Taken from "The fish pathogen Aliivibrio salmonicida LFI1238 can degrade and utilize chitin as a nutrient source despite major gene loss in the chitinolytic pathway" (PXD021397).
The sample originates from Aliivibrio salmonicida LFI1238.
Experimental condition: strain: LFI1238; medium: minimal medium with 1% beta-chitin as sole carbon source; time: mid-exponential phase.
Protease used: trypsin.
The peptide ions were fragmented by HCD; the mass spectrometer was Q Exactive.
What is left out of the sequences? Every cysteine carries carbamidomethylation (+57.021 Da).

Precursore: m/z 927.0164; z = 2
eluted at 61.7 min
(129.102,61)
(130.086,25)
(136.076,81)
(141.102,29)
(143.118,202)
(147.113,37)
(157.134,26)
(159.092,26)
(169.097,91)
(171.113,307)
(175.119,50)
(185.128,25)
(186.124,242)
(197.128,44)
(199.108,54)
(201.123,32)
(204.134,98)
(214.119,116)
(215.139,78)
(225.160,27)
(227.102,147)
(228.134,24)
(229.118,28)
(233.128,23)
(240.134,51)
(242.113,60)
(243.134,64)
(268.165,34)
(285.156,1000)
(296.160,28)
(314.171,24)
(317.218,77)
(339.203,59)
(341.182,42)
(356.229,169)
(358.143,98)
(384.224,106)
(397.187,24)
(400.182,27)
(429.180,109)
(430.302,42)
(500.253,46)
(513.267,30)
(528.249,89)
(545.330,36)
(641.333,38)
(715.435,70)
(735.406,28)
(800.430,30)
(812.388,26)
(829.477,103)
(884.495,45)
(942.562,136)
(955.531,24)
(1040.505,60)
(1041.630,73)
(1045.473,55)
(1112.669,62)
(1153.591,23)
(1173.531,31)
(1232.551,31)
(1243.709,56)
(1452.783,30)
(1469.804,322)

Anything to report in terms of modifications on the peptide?
No, none.

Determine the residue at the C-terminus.
Lysine, written K.

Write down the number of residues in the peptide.
The peptide is 18 residues long.

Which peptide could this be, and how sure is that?
AVNVPEMAVLNGLDILGK
Reliability: 0.99

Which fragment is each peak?
b3 (285.16), y14 (1469.80), b2 (171.11), y2-H2O (186.12), a2 (143.12), a4 (356.23), internal PE (227.10), y9 (942.56), internal VN (214.12), internal PEMA (429.18), b4 (384.22), y8 (829.48), internal PEM (358.14), y2 (204.13), internal PEMAV (528.25), y3 (317.22), y10 (1041.63), y7 (715.44), y11 (1112.67), y1-H2O (129.10), y12 (1243.71), internal PE-CO (199.11), internal VP (197.13), y4 (430.30), internal PEMAVL (641.33), y1 (147.11), y5 (545.33), internal LD-CO (201.12), y14-NH3 (1452.78), y14++ (735.41), internal LD (229.12), internal NGLD (400.18), y1-NH3 (130.09), internal LN (228.13)

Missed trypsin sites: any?
There are none.

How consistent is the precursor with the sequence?
From the calculated m/z, 927.0137, an error of +2.9 ppm follows.

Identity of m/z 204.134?
It is y2 at m/z 204.134: the last 2 residues (GK), charge 1+.

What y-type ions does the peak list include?
y1, y2, y3, y4, y5, y7, y8, y9, y10, y11, y12 and y14.